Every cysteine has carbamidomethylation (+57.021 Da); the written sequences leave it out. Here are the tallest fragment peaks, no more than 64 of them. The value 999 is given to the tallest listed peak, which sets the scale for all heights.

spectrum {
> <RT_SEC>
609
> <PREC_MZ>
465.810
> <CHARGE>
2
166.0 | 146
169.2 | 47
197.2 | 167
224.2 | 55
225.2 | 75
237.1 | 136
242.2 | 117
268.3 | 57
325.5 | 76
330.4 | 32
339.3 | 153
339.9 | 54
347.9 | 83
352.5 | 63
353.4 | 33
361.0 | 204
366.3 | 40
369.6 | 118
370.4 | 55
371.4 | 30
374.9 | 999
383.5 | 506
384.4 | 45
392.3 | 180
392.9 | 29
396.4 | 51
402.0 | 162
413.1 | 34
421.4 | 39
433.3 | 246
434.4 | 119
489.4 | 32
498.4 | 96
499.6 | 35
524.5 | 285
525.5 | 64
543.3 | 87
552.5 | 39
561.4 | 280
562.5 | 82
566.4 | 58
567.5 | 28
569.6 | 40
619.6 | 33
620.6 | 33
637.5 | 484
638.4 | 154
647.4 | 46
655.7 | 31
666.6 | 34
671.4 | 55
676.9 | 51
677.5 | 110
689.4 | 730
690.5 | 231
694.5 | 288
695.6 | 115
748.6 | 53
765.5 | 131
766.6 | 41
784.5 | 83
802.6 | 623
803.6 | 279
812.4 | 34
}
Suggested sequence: KLKKPVAF (0.99)
Modifications: none
Molecular formula: C46H79N11O9
Share of listed intensity explained: 54%
Bond coverage: 6 of 7
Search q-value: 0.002
Protein: Prothrombin (F2, P00734)
Position in protein: 467-474
Protein's organism: Homo sapiens
Specificity: one end was not made by the enzyme
Assignments:
y1	166.0
b2-H2O	224.2
b2-NH3	225.2
y2	237.1
b2	242.2
b6²⁺	347.9
b7²⁺	383.5
y7²⁺	402.0
y4	433.3
b4	498.4
b4 isotope	499.6
y5-H2O	543.3
y5	561.4
y5 isotope	562.5
y6-H2O	671.4
b6-NH3	677.5
y6	689.4
y6 isotope	690.5
b6	694.5
b6 isotope	695.6
b7-NH3	748.6
b7	765.5
b7 isotope	766.6
y7-H2O	784.5
y7	802.6
y7 isotope	803.6

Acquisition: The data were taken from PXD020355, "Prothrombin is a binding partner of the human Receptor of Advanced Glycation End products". The sample analysed here came from Homo sapiens. Sample conditions: material: plasma; extract: pull-down eluate, SDS-PAGE gel band, trypsin and chymotrypsin in-gel digest; fraction: gel spot 14. The peptides result from digestion with chymotrypsin. Instrument: LTQ Orbitrap; fragmentation: CID. Fragment masses are of low resolution, good to about 0.5 m/z.